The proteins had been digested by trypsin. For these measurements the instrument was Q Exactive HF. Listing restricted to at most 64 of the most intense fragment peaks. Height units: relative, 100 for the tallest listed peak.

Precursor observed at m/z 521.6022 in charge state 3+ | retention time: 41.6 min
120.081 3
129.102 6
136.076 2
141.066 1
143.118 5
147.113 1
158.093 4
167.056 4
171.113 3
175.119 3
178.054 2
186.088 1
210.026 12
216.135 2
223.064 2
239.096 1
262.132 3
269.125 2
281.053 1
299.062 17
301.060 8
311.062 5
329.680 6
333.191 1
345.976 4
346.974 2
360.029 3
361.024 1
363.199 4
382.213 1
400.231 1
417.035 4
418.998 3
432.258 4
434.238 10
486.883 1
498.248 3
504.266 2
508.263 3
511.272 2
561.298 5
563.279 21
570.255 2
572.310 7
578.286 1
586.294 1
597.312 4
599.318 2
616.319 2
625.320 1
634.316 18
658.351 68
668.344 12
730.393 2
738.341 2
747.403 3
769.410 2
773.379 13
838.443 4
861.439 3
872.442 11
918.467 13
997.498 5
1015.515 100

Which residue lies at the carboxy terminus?
Arginine (R).

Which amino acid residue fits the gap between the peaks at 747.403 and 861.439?
That is a gap of 114.036, so it matches asparagine (N) (residue mass 114.043).

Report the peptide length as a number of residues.
Number of residues: 15.

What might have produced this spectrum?
NAFSKPGNLAEATSR
Confidence: 99%
Runners-up: none found

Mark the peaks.
imm F = 120.081, a2 = 158.093, y1 = 175.119, b2 = 186.088, internal-SK = 216.135, internal-PGN = 269.125, y3 = 363.199, y4 = 434.238, y10++ = 508.263, y5 = 563.279, y11++ = 572.310, y6 = 634.316, y7 = 747.403, y8 = 861.439, y9 = 918.467, y10-H2O = 997.498, y10 = 1015.515

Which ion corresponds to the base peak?
The identity of the m/z 1015.515 peak is y10: the last 10 residues (PGNLAEATSR), charge 1+.

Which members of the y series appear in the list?
y1, y3, y4, y5, y6, y7, y8, y9, y10 and y11.

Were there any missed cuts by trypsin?
No.

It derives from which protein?
PRA1 family protein (CHLRE_01g012500v5, A0A2K3E5J8), residues 54 to 68.